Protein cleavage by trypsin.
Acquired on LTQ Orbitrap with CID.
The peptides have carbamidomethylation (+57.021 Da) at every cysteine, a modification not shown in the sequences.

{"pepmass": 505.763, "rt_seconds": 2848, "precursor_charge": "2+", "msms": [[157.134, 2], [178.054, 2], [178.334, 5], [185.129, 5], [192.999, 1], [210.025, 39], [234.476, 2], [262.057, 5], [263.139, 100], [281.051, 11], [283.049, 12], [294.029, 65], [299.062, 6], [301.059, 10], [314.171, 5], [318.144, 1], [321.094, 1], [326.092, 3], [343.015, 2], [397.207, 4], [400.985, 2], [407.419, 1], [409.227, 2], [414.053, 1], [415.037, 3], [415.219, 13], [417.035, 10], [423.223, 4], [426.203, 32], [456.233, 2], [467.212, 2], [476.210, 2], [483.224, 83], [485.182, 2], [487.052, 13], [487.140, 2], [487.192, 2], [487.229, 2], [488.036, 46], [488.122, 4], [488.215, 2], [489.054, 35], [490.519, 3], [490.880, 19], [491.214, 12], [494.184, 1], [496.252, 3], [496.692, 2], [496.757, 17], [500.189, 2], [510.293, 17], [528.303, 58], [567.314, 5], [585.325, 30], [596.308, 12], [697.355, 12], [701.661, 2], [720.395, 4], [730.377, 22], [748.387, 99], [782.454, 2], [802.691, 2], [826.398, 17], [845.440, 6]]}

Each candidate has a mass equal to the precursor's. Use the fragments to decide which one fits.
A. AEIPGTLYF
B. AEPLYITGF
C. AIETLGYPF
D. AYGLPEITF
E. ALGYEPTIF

C, peptide AIETLGYPF. Matched b and y ions per candidate: 3 for A, 1 for B, 13 for C, 1 for D and 3 for E.

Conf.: very strong, 99%
Fragment ions: [(157.134, "a2"), (185.129, "b2"), (263.139, "y2"), (314.171, "b3"), (318.144, "GYP internal"), (397.207, "b4-H2O"), (415.219, "b4"), (426.203, "y3"), (483.224, "y4"), (496.757, "prec-H2O++"), (510.293, "b5-H2O"), (528.303, "b5"), (567.314, "b6-H2O"), (585.325, "b6"), (596.308, "y5"), (697.355, "y6"), (720.395, "a7"), (730.377, "b7-H2O"), (748.387, "b7"), (826.398, "y7"), (845.440, "b8")]